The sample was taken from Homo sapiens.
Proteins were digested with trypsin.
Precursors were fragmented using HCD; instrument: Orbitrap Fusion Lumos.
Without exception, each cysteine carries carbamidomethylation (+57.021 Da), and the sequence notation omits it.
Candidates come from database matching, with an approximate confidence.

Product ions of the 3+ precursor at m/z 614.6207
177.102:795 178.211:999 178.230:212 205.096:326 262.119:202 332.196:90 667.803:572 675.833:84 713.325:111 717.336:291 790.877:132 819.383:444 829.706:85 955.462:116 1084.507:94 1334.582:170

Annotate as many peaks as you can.
177.102 a2, 667.803 y10++, 819.383 y13++, 205.096 b2, 717.336 y11++, 262.119 b3, 1334.582 y10, 790.877 y12++, 955.462 y7, 713.325 y6, 1084.507 y8, 332.196 y3

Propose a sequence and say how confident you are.
#1 GFGFVSYEK[+114.0429]HEDANK	very high, 99%

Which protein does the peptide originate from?
Polyadenylate-binding protein 4 (PABPC4, Q13310), residues 232 to 246.